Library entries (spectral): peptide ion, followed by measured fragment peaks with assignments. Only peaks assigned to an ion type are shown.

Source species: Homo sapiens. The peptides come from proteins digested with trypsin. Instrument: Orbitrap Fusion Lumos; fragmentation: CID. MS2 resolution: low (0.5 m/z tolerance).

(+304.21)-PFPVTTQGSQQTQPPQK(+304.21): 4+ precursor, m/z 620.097
387.43   100 y4²⁺;
549.47   8 b2;
673.33   4 y9²⁺;
676.44   4 y3;
702.12   12 y10²⁺;
738.56   12 b11²⁺;
745.42   5 b4;
773.45   4 y4;
789.15   10 b12²⁺;
844.21   15 b13-H2O²⁺;
853.16   22 b13²⁺
Posterior probability: 99%

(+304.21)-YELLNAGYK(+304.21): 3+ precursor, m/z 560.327
371.92   6 y4²⁺;
428.89   8 y5²⁺;
451.43   64 y1;
469.63   24 b5²⁺;
495.81   26 b6-H2O²⁺;
504.91   52 b6²⁺;
533.39   53 b7²⁺;
542.11   11 y7²⁺;
554.40   73 precursor-H2O³⁺;
614.76   100 b8²⁺ or y2;
671.37   24 y3;
823.44   7 b4;
937.64   5 b5
Posterior probability: 99%

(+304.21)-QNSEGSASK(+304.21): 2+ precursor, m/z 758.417
405.42   3 a1;
433.35   19 b1;
451.38   15 y1;
538.44   23 y2;
539.44   3 y2 M+1;
547.41   13 b2;
606.44   4 a3;
609.45   15 y3;
634.29   10 b3;
696.48   6 y4;
749.74   100 precursor-H2O²⁺;
753.45   20 y5;
763.41   16 b4;
820.55   8 b5;
882.51   9 y6;
889.40   2 b6-H2O;
907.43   10 b6;
969.46   14 y7;
970.57   2 y7 M+1;
978.58   18 b7;
1065.54   13 b8;
1083.61   30 y8
Posterior probability: 99%